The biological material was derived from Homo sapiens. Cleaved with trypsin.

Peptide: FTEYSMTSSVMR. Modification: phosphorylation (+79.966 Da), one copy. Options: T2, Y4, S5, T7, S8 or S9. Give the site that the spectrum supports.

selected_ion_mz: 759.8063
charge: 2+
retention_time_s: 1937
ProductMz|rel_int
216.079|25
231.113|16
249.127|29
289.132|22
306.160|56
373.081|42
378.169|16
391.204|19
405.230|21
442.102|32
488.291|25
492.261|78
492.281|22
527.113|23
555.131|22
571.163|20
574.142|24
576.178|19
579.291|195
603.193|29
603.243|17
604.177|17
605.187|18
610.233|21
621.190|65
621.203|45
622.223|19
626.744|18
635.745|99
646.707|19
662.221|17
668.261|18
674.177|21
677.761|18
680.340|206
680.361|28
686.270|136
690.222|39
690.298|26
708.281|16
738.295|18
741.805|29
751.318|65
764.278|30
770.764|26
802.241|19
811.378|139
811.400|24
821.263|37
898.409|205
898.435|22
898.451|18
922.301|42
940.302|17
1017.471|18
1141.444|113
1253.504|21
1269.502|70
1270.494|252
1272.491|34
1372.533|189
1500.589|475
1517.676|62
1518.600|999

The site is Y4, that is, FTEY(ph)SMTSSVMR. The observation of b4 at 621.190 and y8 at 898.409 is consistent with Y4 and inconsistent with S5. For y10²⁺ at 635.745, y9 at 1141.444 and y10 at 1270.494, Y4 gives a match and placement on T2 gives none. When tested against y6 at 680.340, y7 at 811.378 and y8 at 898.409, the placement at Y4 holds and the placement at T7 does not.

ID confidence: 0.99
Annotation: 306.16 y2, 405.23 y3, 492.26 y4, 579.29 y5, 680.34 y6, 811.38 y7, 898.41 y8, 1141.44 y9, 1270.49 y10, 635.75 y10²⁺, 686.27 y11²⁺, 249.13 b2, 378.17 b3, 621.19 b4, 940.30 b7, 289.13 y2-NH3, 626.74 y10-H2O²⁺, 677.76 y11-NH3²⁺, 231.11 b2-H2O, 603.19 b4-H2O, 690.22 b5-H2O, 821.26 b6-H2O, 922.30 b7-H2O, 1518.60 parent, 373.08 int. EY(ph)